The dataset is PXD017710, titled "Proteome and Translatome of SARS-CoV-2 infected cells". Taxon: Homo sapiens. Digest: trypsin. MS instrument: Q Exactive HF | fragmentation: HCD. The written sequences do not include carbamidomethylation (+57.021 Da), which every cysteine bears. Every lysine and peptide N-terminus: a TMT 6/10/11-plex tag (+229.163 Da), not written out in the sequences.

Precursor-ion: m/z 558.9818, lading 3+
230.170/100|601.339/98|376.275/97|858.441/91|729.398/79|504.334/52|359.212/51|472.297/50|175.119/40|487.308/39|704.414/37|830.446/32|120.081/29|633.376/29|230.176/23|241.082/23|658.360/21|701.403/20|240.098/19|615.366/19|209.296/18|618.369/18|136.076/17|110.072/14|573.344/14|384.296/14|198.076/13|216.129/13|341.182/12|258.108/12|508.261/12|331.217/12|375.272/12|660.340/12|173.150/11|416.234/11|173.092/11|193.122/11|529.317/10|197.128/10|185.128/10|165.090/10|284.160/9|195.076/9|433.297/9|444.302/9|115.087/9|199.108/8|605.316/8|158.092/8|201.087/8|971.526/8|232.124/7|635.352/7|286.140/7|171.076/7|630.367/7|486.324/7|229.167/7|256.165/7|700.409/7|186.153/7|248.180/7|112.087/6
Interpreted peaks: 173.092 is internal AE-CO, 185.128 is internal LA, 201.087 is internal AE, 230.170 is cleaved tag, 240.098 is internal EQ-H2O, 258.108 is internal EQ, 331.217 is a1, 359.212 is b1, 376.275 is y1, 444.302 is a2, 472.297 is b2, 486.324 is y2-H2O, 487.308 is y2-NH3, 504.334 is y2, 573.344 is a3, 601.339 is b3, 615.366 is y3-H2O, 633.376 is y3, 701.403 is a4, 704.414 is y4, 729.398 is b4, 830.446 is a5, 858.441 is b5, 971.526 is b6
First choice: ELEQELAEQK (confidence 99%)
Modifications: only the fixed ones
Elemental formula: C67[13C]8H125N15[15N]2O25
Cleavages seen: 9 of 9
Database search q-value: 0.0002
Protein match: Nesprin-1 (SYNE1, Q8NF91)
Organism: Homo sapiens
Order taken from the database: none